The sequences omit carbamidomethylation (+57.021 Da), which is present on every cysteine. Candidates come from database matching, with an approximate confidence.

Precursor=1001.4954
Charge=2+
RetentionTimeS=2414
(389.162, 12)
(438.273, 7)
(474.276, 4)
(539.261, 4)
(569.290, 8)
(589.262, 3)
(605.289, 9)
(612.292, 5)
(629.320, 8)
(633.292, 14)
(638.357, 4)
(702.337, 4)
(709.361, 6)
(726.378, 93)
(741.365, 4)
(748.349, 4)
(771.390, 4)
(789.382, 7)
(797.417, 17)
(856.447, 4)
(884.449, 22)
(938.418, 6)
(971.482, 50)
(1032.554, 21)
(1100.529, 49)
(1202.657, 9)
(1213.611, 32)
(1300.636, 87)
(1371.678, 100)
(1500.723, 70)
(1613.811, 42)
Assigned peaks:
629.320	y5
726.378	y6
797.417	y7
884.449	y8
971.482	y9
1100.529	y10
1213.611	y11
1300.636	y12
1371.678	y13
1500.723	y14
1613.811	y15
789.382	b8
612.292	y5-NH3
709.361	y6-NH3
438.273	b5-CH4SO
Top hit: GIAM(ox)LEASLESSAPPLEDR (secure)
Molecular formula: C84H140N22O32S | Mass error: +1.9 ppm | Explained intensity: 84% | Bond coverage: 11 of 18 | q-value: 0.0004

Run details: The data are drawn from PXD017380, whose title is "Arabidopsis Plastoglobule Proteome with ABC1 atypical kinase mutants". organism=Arabidopsis thaliana. Sample details: strain: Col-0; time: 2.5 weeks growth; medium: soil, 16 hour photoperiod. The protein sample was treated with trypsin for digestion. The mass spectrometer used for acquisition was Q Exactive.